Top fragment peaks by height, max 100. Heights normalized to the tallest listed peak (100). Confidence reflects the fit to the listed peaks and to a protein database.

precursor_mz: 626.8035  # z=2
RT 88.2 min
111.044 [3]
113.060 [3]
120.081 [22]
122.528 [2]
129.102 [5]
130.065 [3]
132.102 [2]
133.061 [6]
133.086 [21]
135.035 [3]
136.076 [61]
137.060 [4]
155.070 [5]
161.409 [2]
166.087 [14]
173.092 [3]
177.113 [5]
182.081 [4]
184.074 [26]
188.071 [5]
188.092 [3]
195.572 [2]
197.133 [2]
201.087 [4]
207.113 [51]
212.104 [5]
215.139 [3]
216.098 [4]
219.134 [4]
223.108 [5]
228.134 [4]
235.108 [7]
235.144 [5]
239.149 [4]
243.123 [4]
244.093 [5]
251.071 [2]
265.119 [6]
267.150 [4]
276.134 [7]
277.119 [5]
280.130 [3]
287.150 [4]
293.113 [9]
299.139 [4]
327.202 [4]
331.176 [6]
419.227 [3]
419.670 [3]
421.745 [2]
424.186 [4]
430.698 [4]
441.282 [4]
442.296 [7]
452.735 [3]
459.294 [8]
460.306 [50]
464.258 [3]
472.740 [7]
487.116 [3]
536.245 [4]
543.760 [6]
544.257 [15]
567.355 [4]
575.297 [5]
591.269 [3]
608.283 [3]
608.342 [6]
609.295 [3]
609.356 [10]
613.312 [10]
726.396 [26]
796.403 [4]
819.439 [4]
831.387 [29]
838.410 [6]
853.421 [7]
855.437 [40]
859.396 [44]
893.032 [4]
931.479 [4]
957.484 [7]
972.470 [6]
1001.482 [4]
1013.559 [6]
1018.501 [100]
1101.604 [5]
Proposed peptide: AYYEIRYQF
Confidence: secure, 99%
Chemical formula: C61H81N13O16
Organism: Homo sapiens
Order not shown by the fragments: A1-Y2, Y7-Q8
Explained peaks:
1018.501 y7
136.076 imm Y
207.113 a2
855.437 y6
726.396 y5
120.081 imm F
166.087 y1
613.312 y4
293.113 internal YE
276.134 y2-H2O
235.108 b2
838.410 y6-NH3
265.119 internal YE-CO
277.119 y2-NH3
1001.482 y7-NH3
796.403 b6

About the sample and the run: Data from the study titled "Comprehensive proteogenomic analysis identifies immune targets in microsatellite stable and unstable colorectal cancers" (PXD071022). Organism: Homo sapiens. Prep note: protease digestion skipped. Spectra were acquired on Orbitrap Ascend.